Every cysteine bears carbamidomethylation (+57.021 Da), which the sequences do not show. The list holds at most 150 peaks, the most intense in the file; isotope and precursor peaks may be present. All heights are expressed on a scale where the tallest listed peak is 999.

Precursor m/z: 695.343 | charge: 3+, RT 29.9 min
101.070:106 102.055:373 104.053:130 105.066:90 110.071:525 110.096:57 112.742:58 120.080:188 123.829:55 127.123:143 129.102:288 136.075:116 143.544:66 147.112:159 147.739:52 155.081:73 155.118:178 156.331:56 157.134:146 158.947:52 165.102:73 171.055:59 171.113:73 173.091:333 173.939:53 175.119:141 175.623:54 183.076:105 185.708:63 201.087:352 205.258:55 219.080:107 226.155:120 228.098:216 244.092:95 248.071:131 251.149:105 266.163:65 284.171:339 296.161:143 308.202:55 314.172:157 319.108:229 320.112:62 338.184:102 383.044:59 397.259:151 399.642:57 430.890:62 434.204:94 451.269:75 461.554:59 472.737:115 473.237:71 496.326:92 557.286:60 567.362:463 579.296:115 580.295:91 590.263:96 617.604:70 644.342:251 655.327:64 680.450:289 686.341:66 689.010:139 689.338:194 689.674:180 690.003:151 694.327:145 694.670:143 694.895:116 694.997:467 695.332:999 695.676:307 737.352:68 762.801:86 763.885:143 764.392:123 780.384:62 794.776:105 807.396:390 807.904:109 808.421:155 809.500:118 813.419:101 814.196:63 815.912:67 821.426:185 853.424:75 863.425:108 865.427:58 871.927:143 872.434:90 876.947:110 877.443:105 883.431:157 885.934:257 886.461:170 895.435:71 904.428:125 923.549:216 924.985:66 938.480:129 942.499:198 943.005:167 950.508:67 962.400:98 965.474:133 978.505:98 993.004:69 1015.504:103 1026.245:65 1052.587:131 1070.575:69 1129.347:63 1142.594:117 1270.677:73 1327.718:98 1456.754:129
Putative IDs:
- EALEGKEGSMENEIAVLHK (high)
PTMs: none
Molecular formula: C88H146N24O32S
Matched intensity: 37%
Backbone bonds with an ion: 12 of 18
Order taken from the database: E1-A2, G5-M10
Peak assignments: 147.112 y1 +K | 284.171 y2 +H | 397.259 y3 +L | 496.326 y4 +V | 567.362 y5 +A | 680.450 y6 +I | 809.500 y7 +E | 923.549 y8 +N | 1052.587 y9 +E | 821.426 y15^2 | 885.934 y16^2 +E | 942.499 y17^2 +L | 201.087 b2 +EA | 314.172 b3 +L | 129.102 y1-H2O | 266.163 y2-H2O | 655.327 y12-H2O^2 | 876.947 y16-H2O^2 | 183.076 b2-H2O | 296.161 b3-H2O | 883.431 b9-H2O | 102.055 a1 | 173.091 a2 | 689.338 prec-H2O^3 | 104.053 imm M | 110.071 imm H | 689.674 prec-H2O^3 M+1 | 690.003 prec-H2O^3 M+2 | 877.443 y16-H2O^2 M+1 | 943.005 y17^2 M+1

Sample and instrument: Taxonomy: Homo sapiens. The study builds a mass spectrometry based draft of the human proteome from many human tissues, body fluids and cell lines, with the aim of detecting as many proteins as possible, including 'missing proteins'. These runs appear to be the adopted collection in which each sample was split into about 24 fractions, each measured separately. Protease: trypsin. Note that fragmentation was by HCD.